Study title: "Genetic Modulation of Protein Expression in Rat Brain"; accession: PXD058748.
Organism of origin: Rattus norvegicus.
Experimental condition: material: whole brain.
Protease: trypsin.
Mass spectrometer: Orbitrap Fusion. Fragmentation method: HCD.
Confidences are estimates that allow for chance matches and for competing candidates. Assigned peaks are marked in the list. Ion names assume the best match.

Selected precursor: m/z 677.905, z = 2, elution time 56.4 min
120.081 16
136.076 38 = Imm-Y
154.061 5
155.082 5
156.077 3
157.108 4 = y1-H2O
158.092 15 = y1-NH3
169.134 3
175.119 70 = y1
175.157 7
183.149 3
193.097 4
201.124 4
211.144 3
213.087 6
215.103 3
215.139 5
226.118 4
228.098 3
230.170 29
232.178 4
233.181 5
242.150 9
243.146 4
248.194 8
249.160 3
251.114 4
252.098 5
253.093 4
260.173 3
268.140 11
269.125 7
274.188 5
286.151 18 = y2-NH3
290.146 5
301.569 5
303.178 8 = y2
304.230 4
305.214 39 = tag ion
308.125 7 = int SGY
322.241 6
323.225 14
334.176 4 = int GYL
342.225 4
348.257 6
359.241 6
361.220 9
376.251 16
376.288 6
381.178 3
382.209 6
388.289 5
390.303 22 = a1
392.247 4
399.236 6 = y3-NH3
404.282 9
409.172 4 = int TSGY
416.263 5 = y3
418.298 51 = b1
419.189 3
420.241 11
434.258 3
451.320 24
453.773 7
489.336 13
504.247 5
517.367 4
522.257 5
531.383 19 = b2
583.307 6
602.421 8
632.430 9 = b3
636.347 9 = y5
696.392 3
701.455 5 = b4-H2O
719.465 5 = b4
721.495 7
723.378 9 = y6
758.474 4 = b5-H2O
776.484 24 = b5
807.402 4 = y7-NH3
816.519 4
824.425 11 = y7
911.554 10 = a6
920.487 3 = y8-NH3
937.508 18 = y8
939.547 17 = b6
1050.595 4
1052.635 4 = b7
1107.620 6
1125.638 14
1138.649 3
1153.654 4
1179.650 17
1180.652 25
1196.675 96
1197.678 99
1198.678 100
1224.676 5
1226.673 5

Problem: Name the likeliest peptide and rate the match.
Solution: [+304.2071]-LLTSGYLQR (confidence 99%)

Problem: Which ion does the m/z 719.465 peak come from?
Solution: The peak at m/z 719.465 is assigned to b4, which represents the first 4 residues (LLTS), charge 1+.

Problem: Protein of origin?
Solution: Ubiquitin thioesterase OTUB1 (Otub1, B2RYG6), residues 177 to 185; it is shared, with other genes numbering 1.